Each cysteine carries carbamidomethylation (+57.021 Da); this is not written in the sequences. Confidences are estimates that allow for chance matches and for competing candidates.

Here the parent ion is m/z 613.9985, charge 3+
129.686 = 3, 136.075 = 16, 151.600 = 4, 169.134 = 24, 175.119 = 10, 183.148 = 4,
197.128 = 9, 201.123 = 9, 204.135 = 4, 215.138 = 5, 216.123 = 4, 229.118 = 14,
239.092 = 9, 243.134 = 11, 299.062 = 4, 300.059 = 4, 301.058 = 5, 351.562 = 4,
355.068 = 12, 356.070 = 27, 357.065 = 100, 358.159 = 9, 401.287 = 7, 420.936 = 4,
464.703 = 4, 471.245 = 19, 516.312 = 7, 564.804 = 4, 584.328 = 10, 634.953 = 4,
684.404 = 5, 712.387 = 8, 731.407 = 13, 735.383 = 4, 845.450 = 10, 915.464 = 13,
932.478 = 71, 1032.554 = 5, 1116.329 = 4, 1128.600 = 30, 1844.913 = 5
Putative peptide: IDLEIQPVSNSQDLLR
Estimated confidence: very strong, 99%
Modified residues: none
Calculated monoisotopic mass: 1838.9738 Da
Mass error: -0.1 ppm
Backbone bonds with an ion: 10 of 15
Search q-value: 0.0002
From protein: TonB-dependent receptor (Fjoh_3901, A5FD15)
Position in protein: 115-130
Organism: Flavobacterium johnsoniae
Observed mass: 1838.974 Da
Explained peaks: internal PV-CO 169.134, y1+ 175.119, internal PV 197.128, a2+ 201.123, internal LE-CO 215.138, b2+ 229.118, internal LE 243.134, internal DLE 358.159, y3+ 401.287, b4+ 471.245, y4+ 516.312, y10++ 564.804, b5+ 584.328, b6+ 712.387, y6+ 731.407, y7+ 845.450, y8+ 932.478, y10+ 1128.600

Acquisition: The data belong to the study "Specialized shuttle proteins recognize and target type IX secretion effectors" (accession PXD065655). The sample analysed here came from Flavobacterium johnsoniae. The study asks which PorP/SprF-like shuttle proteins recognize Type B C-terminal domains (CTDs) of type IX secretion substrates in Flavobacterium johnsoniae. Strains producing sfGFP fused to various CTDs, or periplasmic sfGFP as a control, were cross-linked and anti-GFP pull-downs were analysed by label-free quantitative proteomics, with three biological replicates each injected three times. The digestion used trypsin. The instrument used was Q Exactive Plus. Multiply charged fragments may be listed at their singly charged m/z, since the data were charge-deconvoluted.